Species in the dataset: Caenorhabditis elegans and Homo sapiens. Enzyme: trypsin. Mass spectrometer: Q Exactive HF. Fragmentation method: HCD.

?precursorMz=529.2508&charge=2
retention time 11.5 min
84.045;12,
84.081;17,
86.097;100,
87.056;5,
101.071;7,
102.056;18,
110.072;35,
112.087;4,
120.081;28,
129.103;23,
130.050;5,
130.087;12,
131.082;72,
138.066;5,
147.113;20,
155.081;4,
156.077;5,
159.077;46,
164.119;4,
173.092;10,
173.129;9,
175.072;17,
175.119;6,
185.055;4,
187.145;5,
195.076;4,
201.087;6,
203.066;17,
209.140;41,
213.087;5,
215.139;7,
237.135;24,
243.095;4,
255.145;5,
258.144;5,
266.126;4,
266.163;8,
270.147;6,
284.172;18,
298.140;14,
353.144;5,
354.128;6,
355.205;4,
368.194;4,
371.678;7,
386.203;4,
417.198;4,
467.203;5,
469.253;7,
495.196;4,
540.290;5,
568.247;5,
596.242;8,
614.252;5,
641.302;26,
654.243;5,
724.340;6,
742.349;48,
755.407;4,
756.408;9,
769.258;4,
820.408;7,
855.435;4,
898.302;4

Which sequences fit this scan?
{"DSITGDNAHK": "very high, 99%"}

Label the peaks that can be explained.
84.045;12 unassigned,
84.081;17 imm. K-NH3,
86.097;100 imm. L/I,
87.056;5 imm. N,
101.071;7 unassigned,
102.056;18 unassigned,
110.072;35 imm. H,
112.087;4 unassigned,
120.081;28 unassigned,
129.103;23 y1-H2O,
130.050;5 unassigned,
130.087;12 y1-NH3,
131.082;72 internal-TG-CO,
138.066;5 unassigned,
147.113;20 y1,
155.081;4 unassigned,
156.077;5 unassigned,
159.077;46 internal-TG,
164.119;4 unassigned,
173.092;10 unassigned,
173.129;9 unassigned,
175.072;17 a2,
175.119;6 unassigned,
185.055;4 b2-H2O,
187.145;5 internal-IT-CO,
195.076;4 unassigned,
201.087;6 unassigned,
203.066;17 b2,
209.140;41 unassigned,
213.087;5 unassigned,
215.139;7 internal-IT,
237.135;24 unassigned,
243.095;4 unassigned,
255.145;5 unassigned,
258.144;5 unassigned,
266.126;4 unassigned,
266.163;8 y2-H2O,
270.147;6 unassigned,
284.172;18 y2,
298.140;14 b3-H2O,
353.144;5 unassigned,
354.128;6 unassigned,
355.205;4 y3,
368.194;4 unassigned,
371.678;7 y7(2+),
386.203;4 unassigned,
417.198;4 b4,
467.203;5 unassigned,
469.253;7 y4,
495.196;4 unassigned,
540.290;5 unassigned,
568.247;5 unassigned,
596.242;8 unassigned,
614.252;5 unassigned,
641.302;26 y6,
654.243;5 unassigned,
724.340;6 y7-H2O,
742.349;48 y7,
755.407;4 unassigned,
756.408;9 unassigned,
769.258;4 unassigned,
820.408;7 unassigned,
855.435;4 y8,
898.302;4 unassigned

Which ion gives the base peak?
Assignment for m/z 86.097: imm. L/I, i.e. the immonium ion of leucine or isoleucine.

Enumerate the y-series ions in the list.
y1, y2, y3, y4, y6, y7 and y8.

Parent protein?
Plant Late Embryo Abundant (LEA) related (lea-1, H2FLL1, Caenorhabditis elegans), residues 195 to 204.